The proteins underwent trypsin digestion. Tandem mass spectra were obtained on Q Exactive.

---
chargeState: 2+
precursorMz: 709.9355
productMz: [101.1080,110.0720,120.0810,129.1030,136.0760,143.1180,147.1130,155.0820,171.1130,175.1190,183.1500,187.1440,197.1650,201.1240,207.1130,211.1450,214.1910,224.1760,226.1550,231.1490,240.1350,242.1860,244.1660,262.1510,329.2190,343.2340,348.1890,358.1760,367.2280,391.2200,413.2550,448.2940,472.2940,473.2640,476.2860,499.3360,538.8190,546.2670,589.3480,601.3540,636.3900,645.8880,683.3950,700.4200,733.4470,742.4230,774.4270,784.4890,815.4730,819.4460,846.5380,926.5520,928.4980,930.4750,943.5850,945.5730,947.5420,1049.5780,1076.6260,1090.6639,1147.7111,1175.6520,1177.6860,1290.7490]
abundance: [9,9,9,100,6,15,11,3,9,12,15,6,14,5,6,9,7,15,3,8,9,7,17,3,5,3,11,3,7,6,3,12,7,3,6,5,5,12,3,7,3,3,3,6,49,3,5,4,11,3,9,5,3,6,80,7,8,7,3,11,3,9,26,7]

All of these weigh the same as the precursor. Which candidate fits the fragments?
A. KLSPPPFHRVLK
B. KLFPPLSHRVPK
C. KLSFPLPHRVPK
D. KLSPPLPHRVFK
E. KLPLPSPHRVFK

KLSFPLPHRVPK, candidate C.

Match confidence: 0.99
Ion assignments: 101.11 is a1, 110.07 is H immonium, 120.08 is F immonium, 129.10 is y1-H2O, 147.11 is y1, 183.15 is int. PL-CO, 201.12 is int. LS, 211.15 is int. PL, 214.19 is a2, 224.18 is b2-H2O, 226.16 is y2-H2O, 242.19 is b2, 244.17 is y2, 329.22 is b3, 343.23 is y3, 367.23 is y6^2, 391.22 is int. PHR, 448.29 is a4, 472.29 is y8^2, 476.29 is b4, 499.34 is y4, 538.82 is b9^2, 589.35 is y10^2, 601.35 is int. PLPHR, 636.39 is y5, 645.89 is y11^2, 733.45 is y6, 846.54 is y7, 926.55 is y8-NH3, 943.59 is y8, 1076.63 is b9, 1090.66 is y9, 1177.69 is y10